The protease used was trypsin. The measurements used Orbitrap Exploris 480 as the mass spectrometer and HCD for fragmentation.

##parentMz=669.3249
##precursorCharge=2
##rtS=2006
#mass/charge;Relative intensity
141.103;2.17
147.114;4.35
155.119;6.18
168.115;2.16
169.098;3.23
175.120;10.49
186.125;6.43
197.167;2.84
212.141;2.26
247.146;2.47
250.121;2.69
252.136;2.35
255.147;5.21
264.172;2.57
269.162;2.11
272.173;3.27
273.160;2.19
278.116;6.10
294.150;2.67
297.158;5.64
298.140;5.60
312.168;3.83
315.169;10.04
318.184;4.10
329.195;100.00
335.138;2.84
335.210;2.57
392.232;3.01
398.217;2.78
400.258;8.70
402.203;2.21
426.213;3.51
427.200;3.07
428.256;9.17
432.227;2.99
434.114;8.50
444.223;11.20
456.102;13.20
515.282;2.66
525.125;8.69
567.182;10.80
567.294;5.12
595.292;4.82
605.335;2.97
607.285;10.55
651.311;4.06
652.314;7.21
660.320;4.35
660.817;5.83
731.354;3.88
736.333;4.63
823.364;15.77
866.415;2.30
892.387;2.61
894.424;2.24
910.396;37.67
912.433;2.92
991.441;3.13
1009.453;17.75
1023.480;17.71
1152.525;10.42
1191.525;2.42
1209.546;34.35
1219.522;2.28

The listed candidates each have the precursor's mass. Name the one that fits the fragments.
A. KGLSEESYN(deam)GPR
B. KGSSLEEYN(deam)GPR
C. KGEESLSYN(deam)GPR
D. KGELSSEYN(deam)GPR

D, which is KGELSSEYN(deam)GPR.

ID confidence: 0.99
Explained peaks:
ion	m/z
b2-H2O	168.12
b2-NH3	169.10
y1	175.12
b2	186.13
y2-NH3	255.15
y2	272.17
b3-H2O	297.16
b3-NH3	298.14
y3-NH3	312.17
b3	315.17
y3	329.20
a4	400.26
y4-H2O	426.21
y4-NH3	427.20
b4	428.26
y4	444.22
b5	515.28
y5	607.29
precursor-H2O^2	660.32
precursor-NH3^2	660.82
y6	736.33
y7	823.36
y8-H2O	892.39
b8	894.42
y8	910.40
b9-H2O	991.44
b9	1009.45
y9	1023.48
y10	1152.53
y11-H2O	1191.53
y11	1209.55